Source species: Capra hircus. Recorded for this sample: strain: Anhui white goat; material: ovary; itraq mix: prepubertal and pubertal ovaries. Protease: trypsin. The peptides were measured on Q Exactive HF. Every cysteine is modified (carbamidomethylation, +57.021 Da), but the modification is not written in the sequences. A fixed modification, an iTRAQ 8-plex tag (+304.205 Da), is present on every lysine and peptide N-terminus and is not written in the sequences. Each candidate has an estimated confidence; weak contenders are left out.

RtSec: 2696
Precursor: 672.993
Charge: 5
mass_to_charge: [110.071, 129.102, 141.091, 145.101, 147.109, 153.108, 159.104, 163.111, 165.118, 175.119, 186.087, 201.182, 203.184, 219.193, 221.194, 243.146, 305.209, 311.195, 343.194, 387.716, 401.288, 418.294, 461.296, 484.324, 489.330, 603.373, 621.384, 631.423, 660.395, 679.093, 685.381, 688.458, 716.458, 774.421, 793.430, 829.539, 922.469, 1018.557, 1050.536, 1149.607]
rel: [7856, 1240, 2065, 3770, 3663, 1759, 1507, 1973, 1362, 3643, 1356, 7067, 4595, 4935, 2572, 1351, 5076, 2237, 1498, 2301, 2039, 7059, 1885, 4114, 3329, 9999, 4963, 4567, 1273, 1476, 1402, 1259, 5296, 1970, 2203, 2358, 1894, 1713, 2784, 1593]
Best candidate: IANLLKPDKEIVQEGDHM(+15.99)IIR
Certainty: 99%
Modifications: oxidation on M18 | Formula: C128[13C]21H254N39[15N]3O42S | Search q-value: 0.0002 | Order not fixed by the main ion series: P7-E10, I11-D16, H17-M18
What each peak is: y1 (175.119), y3 (401.288), y5 (685.381), y5²⁺ (343.194), y15²⁺ (1050.536), b1 (418.294), b2 (489.330), b3 (603.373), b4 (716.458), b5 (829.539), b6²⁺ (631.423), b10³⁺ (679.093), y4-CH4SO (484.324), y5-CH4SO (621.384), y5-CH4SO²⁺ (311.195), y7-CH4SO (793.430), y8-CH4SO (922.469), y15-CH4SO²⁺ (1018.557), a4 (688.458), int AN (186.087), imm(H) (110.071), cleaved tag (305.209)